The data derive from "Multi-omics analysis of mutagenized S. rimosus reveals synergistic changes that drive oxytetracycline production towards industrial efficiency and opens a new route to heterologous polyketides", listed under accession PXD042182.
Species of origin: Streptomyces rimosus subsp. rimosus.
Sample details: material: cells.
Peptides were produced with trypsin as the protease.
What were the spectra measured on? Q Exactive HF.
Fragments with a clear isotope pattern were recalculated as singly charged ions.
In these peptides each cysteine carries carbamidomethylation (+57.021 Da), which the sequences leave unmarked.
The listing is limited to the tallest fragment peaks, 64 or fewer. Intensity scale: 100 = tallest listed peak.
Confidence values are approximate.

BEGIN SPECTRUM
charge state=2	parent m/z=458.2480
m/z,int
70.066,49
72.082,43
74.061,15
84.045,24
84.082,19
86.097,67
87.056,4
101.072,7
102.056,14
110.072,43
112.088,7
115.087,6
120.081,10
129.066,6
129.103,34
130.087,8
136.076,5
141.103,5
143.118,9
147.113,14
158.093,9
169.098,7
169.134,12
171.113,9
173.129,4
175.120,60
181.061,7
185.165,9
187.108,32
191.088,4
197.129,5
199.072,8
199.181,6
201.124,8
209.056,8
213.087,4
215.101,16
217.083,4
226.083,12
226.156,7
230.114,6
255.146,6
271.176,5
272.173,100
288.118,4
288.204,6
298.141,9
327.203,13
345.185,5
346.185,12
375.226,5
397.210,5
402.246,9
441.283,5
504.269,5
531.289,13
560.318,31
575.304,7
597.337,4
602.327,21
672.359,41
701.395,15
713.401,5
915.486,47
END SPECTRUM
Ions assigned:
175.120,y1 +R
402.246,y4 +GVA
531.289,y5 +E
602.327,y6 +A
701.395,y7 +V
215.101,b2 +DV
158.093,y1-NH3
187.108,a2
915.486,precursor
72.082,Imm-V
84.045,Imm-E-H2O
102.056,Imm-E
112.088,Imm-R-NH3
Ranking: {"DVVAEGVAR": "high"}
PTMs: none
Molecular formula: C38H66N12O14
Calculated monoisotopic mass: 914.4821 Da
Precursor mass error: -0.8 ppm
Cleavages seen: 5 of 8
Protein: Uridine phosphorylase (udp, A0ABY3ZF23)
Species: Streptomyces rimosus
Precursor neutral mass: 914.481 Da
Order not fixed by the main ion series: D1-V2, G6-A8